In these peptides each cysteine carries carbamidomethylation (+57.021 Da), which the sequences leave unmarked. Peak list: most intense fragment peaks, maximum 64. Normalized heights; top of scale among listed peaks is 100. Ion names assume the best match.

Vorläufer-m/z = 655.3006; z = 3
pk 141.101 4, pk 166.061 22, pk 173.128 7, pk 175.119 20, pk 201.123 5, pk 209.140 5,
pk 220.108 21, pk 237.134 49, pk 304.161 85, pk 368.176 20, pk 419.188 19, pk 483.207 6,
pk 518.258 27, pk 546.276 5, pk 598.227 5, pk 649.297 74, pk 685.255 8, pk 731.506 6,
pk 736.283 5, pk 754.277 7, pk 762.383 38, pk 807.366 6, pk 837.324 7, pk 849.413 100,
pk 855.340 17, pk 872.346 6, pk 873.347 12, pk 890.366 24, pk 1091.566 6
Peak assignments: {"173.128": "internal SL-CO", "175.119": "y1", "201.123": "internal SL", "209.140": "a2", "237.134": "b2", "304.161": "y2", "368.176": "b3", "419.188": "y3", "483.207": "b4", "518.258": "y4", "546.276": "y8^2+", "598.227": "b5", "649.297": "y5", "685.255": "b6", "754.277": "b7-H2O", "762.383": "y6", "849.413": "y7", "855.340": "b8-H2O", "873.347": "b8", "1091.566": "y8"}
Best candidate: VHMDDSSTK(gg)SLMVDER [99%]
Modified residues: a diglycine remnant of ubiquitin on K9
Chemical formula: C78H130N24O31S2
Explained intensity: 84%
Source protein: Amyloid beta A4 precursor protein-binding family B member 1-interacting protein (Apbb1ip, Q8R5A3)
Location: 185-200
Species: Mus musculus
Measured neutral mass: 1962.880 Da
Order not fixed by the main ion series: V1-H2, S7-T8

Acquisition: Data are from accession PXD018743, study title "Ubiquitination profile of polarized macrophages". In terms of species, the sample is from Mus musculus. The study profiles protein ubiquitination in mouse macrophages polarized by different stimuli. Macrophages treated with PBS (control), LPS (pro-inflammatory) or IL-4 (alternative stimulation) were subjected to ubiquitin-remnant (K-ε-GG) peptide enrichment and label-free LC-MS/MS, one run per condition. Experimental condition: material: macrophages; treatment: lipopolysaccharide; extract: K-ε-GG ubiquitin remnant peptide enrichment. The digesting enzyme was trypsin. For these measurements the instrument was Q Exactive and fragmentation was done by HCD.